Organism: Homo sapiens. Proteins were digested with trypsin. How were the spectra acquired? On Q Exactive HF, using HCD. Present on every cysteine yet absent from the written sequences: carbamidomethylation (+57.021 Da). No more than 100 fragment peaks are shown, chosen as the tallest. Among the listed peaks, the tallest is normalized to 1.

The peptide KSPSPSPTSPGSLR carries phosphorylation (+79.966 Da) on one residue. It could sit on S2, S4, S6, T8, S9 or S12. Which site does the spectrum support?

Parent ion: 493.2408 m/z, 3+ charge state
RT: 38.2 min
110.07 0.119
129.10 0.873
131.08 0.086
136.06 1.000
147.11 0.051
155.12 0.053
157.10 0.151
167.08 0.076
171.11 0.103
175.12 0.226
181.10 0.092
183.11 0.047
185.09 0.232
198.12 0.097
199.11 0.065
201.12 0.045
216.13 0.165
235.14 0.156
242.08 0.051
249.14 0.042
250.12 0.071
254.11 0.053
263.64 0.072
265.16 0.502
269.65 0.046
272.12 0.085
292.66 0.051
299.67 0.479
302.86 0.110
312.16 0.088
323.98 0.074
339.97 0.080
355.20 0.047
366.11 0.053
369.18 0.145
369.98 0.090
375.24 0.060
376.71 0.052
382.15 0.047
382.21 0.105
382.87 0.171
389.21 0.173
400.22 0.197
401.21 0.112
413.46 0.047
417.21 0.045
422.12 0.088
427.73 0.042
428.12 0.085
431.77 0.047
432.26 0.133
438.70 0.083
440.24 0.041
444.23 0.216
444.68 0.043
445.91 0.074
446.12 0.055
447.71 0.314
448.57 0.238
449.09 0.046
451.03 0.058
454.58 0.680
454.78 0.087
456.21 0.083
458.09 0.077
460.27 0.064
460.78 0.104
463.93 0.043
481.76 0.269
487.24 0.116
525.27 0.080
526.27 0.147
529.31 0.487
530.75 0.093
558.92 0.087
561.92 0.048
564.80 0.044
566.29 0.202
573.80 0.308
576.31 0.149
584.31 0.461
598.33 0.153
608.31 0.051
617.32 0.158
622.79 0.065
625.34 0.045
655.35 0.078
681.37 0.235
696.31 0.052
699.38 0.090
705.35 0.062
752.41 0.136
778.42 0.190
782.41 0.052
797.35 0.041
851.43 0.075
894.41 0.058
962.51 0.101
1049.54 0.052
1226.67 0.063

S9 carries the modification: KSPSPSPTS(+79.97)PGSLR. The fragment evidence, y6 at 696.31 and b8 at 782.41, agrees with S9 but not with T8. Take y8++ at 447.71, b6 at 584.31 and y8 at 894.41: this evidence fits S9 and not S6. Ion evidence (y5++ at 265.16, y4 at 432.26 and y5 at 529.31) fits S9, not S12.

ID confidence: confident
Ions assigned: 157.10 b3++, 175.12 y1, 198.12 b2-H2O, 199.11 b2-NH3, 216.13 b2, 249.14 b5++, 254.11 int SPS-H2O, 265.16 y5++, 272.12 int SPS, 292.66 b6++, 299.67 y6-H3PO4++, 355.20 int PGSL, 366.11 int PTS(+79.97), 369.18 int SPSP, 375.24 y3, 382.21 b4-H2O, 400.22 b4, 432.26 y4, 438.70 y8-H2O++, 447.71 y8++, 487.24 parent-H2O+++, 529.31 y5, 530.75 y10-H2O++, 566.29 b6-H2O, 584.31 b6, 598.33 y6-H3PO4, 622.79 y12-H2O++, 696.31 y6, 699.38 y7-H3PO4, 782.41 b8, 797.35 y7, 851.43 b9-H3PO4, 894.41 y8